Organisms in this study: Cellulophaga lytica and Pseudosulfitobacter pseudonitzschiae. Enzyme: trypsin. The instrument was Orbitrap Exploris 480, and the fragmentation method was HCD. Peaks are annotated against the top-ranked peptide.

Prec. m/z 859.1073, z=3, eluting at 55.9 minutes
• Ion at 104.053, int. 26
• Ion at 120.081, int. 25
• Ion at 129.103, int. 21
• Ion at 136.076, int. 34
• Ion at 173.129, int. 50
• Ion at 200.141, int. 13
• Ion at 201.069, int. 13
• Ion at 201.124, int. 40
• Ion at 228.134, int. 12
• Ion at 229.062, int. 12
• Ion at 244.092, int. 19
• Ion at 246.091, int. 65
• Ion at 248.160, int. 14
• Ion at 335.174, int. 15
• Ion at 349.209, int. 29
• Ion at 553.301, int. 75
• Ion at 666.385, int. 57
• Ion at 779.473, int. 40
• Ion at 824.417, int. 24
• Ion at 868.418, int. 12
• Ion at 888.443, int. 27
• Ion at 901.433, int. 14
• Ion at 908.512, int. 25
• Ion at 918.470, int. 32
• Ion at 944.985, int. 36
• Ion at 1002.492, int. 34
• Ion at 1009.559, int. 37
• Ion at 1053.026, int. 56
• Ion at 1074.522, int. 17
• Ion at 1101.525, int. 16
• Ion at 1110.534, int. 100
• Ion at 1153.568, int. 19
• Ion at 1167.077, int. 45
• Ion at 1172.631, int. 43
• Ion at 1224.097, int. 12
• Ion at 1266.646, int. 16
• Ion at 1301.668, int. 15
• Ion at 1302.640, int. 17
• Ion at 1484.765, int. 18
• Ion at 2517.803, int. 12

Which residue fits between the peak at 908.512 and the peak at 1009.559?
Subtraction gives 101.047, which matches the residue mass of threonine (T) (101.048).

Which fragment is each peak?
120.081 imm(F), 129.103 y1-H2O, 136.076 imm(Y), 173.129 a2, 200.141 internal NL-CO, 201.124 b2, 228.134 internal NL, 244.092 internal NE, 248.160 y2, 349.209 y3, 553.301 y5, 666.385 y6, 779.473 y7, 908.512 y8, 918.470 b9, 1009.559 y9, 1172.631 y10, 1301.668 y11

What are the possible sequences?
TVFANASNLLNEEYTEILGFTTK
Match confidence: 0.99

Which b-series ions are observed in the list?
b2 and b9.

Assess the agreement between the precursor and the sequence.
m/z (calc) = 859.1024; error = +5.7 ppm.

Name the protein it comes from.
TonB-dependent receptor plug (Celly_0153, F0RGG3, Cellulophaga lytica), residues 587 to 609.